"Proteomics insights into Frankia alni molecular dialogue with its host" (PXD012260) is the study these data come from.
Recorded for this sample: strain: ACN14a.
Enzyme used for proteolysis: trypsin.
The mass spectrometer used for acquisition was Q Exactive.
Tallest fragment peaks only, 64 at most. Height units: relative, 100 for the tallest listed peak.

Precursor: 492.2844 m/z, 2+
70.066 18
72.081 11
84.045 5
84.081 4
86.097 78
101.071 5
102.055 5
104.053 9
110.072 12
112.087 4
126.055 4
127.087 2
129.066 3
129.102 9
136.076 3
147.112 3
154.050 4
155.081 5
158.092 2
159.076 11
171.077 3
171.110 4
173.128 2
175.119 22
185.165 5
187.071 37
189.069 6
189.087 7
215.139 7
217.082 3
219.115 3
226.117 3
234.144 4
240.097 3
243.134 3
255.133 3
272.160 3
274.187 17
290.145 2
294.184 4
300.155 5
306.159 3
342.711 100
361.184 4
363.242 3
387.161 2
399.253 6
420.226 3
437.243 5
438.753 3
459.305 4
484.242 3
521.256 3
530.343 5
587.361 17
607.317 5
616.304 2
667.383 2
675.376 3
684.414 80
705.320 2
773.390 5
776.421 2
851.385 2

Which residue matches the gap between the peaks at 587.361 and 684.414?
The residue matching the gap of 97.053 is proline (P), residue mass 97.053.

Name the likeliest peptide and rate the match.
DALPGAGVKR, 0.99

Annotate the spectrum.
70.066 imm. P; 72.081 imm. V; 84.081 imm. K-17; 86.097 imm. L/I; 101.071 int. GA-28; 112.087 imm. R-17; 127.087 int. PG-28; 129.066 int. GA; 155.081 int. PG; 158.092 y1-17; 159.076 a2; 175.119 y1; 187.071 b2; 226.117 int. PGA; 272.160 a3; 294.184 y6(2+); 300.155 b3; 342.711 y7(2+); 399.253 y8(2+); 459.305 y4; 530.343 y5; 587.361 y6; 667.383 y7-17; 684.414 y7

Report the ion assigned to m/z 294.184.
The peak at m/z 294.184 is y6(2+): the last 6 residues (GAGVKR), charge 2+.